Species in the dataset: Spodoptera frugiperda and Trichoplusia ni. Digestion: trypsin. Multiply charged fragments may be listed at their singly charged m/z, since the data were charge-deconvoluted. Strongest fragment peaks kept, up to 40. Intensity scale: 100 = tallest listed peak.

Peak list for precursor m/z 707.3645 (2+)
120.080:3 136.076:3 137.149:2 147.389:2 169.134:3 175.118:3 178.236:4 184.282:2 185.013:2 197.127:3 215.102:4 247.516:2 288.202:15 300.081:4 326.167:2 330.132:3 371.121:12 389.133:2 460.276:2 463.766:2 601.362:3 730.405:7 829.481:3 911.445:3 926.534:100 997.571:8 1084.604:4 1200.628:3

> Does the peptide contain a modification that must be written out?
No.

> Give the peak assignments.
* 169.134 = PV-CO internal
* 175.118 = y1
* 197.127 = PV internal
* 215.102 = b2
* 288.202 = y2
* 330.132 = b3
* 389.133 = DDSA internal
* 463.766 = y8²⁺
* 601.362 = y5
* 730.405 = y6
* 829.481 = y7
* 926.534 = y8
* 997.571 = y9
* 1084.604 = y10

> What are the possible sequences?
VDDSAPVEVVDLR - near certain

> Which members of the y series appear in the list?
y1, y2, y5, y6, y7, y8, y9 and y10.

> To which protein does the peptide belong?
STAM-binding protein-like A (LOC113500727, A0A7E5W9U2, Trichoplusia ni), residues 387 to 399.